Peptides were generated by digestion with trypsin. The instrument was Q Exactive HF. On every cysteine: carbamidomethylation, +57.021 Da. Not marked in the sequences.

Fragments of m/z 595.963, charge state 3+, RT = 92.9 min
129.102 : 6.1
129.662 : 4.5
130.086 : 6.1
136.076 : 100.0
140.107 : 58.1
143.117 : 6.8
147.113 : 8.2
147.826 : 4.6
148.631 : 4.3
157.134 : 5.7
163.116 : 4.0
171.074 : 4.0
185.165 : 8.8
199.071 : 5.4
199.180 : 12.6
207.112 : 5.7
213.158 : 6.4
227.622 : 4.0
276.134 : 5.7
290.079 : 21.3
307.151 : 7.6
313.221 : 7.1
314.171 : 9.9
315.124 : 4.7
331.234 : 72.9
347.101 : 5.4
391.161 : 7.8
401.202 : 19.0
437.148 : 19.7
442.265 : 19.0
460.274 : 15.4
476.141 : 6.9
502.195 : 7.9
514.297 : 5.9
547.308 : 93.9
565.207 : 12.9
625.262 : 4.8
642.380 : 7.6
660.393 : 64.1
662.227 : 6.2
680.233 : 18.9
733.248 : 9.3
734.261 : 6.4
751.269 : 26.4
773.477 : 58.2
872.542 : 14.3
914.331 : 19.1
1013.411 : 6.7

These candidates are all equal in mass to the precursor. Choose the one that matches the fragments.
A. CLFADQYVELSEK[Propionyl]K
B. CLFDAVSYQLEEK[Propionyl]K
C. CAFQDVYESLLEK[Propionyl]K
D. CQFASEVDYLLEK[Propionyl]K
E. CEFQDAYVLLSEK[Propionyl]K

E, peptide CEFQDAYVLLSEK[Propionyl]K. Per candidate, the matched b and y ions number 5 for A, 3 for B, 5 for C, 3 for D and 14 for E.

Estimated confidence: 0.90
What each peak is: 129.102: y1-18; 130.086: y1-17; 136.076: Y immonium; 147.113: y1; 185.165: int. VL-28; 213.158: int. VL; 276.134: int. FQ; 290.079: b2; 313.221: y2-18; 314.171: int. EK[Propionyl]; 331.234: y2; 391.161: int. FQD; 401.202: int. SEK[Propionyl]; 437.148: b3; 442.265: y3-18; 460.274: y3; 547.308: y4; 565.207: b4; 642.380: y5-18; 660.393: y5; 662.227: b5-18; 680.233: b5; 751.269: b6; 773.477: y6; 872.542: y7; 914.331: b7; 1013.411: b8